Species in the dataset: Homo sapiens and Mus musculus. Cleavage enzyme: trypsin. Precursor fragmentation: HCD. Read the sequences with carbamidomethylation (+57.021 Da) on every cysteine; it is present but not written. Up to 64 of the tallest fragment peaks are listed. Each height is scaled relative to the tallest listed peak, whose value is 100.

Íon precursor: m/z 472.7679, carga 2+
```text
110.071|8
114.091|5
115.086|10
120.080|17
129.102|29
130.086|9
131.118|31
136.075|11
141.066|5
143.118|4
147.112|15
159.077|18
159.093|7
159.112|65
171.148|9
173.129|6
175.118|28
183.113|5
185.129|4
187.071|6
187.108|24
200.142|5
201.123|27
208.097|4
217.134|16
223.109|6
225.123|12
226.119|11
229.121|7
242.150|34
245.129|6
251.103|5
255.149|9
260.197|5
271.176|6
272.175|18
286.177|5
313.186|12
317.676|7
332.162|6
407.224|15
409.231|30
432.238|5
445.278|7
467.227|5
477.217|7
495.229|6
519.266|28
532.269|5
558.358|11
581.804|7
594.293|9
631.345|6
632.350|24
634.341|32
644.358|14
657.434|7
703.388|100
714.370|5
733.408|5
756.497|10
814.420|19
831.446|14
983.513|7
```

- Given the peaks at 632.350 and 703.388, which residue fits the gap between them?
  A difference of 71.038 is observed; it matches alanine (A), residue mass 71.037.

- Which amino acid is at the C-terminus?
  That is arginine (R).

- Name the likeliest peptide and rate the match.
  LQAISWAR (prob. 99%)

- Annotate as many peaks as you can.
  159.09: Imm-W; 175.12: y1+; 225.12: b2-NH3+; 242.15: b2+; 313.19: b3+; 407.22: y7-H2O++; 432.24: y3+; 519.27: y4+; 632.35: y5+; 703.39: y6+; 814.42: y7-NH3+; 831.45: y7+

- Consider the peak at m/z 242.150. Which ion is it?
  Identity of m/z 242.150: b2+ - the first 2 residues (LQ), charge 1+.

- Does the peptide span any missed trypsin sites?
  Zero.

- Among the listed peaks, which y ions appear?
  y1, y3, y4, y5, y6 and y7.

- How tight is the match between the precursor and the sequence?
  The calculated m/z is 472.7693, so the error is -2.9 ppm.